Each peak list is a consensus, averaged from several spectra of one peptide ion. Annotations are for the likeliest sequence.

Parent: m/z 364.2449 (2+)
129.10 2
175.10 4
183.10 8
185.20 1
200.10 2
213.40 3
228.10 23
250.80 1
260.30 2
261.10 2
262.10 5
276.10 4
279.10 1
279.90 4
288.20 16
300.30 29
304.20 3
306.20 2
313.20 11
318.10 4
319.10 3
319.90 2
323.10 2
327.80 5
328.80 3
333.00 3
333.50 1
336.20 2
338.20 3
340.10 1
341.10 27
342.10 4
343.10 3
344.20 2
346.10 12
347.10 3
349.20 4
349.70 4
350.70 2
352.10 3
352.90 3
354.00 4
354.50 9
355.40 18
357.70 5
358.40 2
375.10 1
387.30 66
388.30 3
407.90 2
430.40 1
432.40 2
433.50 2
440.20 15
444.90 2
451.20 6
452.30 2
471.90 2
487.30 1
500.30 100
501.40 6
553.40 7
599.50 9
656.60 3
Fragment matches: 175.10 (y1), 288.20 (y2), 387.30 (y3), 500.30 (y4), 599.50 (y5), 300.30 (y5++), 129.10 (b2), 228.10 (b3), 341.10 (b4), 440.20 (b5), 553.40 (b6), 313.20 (a4), 355.40 (parent-H2O++), 388.30 (y3 iso1), 501.40 (y4 iso1)
Best candidate: AGVIVIR
Confidence: 0.99
Mods: none
Elemental formula: C33H62N10O8
Source protein: Probable NAD-specific glutamate dehydrogenase (gdh2, Q9USN5)
Protein positions: 925-931
Species: Schizosaccharomyces pombe

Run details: Sampled organism(s): Schizosaccharomyces pombe. The technique used to fragment the peptides was CID. The fragment scans are low resolution (about ±0.5 m/z).